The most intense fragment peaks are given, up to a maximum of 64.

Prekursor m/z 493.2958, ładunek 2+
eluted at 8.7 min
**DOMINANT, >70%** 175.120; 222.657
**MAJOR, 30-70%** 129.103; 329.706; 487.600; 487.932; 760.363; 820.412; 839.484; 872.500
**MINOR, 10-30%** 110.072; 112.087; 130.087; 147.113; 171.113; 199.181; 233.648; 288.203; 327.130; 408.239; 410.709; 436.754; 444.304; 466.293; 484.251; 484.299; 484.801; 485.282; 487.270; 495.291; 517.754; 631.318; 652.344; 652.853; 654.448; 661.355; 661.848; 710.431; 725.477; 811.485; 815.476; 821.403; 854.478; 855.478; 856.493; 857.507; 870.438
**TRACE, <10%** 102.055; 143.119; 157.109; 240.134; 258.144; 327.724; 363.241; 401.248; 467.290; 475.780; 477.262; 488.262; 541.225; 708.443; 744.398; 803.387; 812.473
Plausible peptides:
1) LGGIRVNEK | 0.95
Molecular formula: C42H76N14O13
Calculated monoisotopic mass: 984.5716 Da
Precursor mass error: +5.5 ppm
Explained intensity: 31%
Cleavages seen: 4 of 8
Protein match: Coenzyme A disulfide reductase (DEACI_2816, A0A8S0Y3U5)
Protein positions: 264-272
Taxon: Acididesulfobacillus acetoxydans
Residues the ladder does not order: G3-N7
Annotation: [(102.055, "imm E"), (112.087, "imm R-NH3"), (129.103, "y1-H2O"), (130.087, "y1-NH3"), (143.119, "a2"), (147.113, "y1"), (171.113, "b2"), (258.144, "y2-H2O"), (408.239, "y7^2"), (436.754, "y8^2"), (710.431, "b7"), (811.485, "a8"), (815.476, "y7"), (839.484, "b8"), (854.478, "y8-H2O"), (855.478, "y8-NH3"), (872.500, "y8")]

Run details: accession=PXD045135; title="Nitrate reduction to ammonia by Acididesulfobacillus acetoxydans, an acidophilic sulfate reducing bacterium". This sample is of Acididesulfobacillus acetoxydans origin. Experimental condition: strain: DSM 29876; material: cells; medium: anoxic basal medium with glycerol and yeast extract; time: mid-exponential phase; treatment: sulfate as electron acceptor (20 mM sulfate). Digestion of the proteins employed trypsin. Spectra were recorded on Orbitrap Exploris 480 using HCD fragmentation.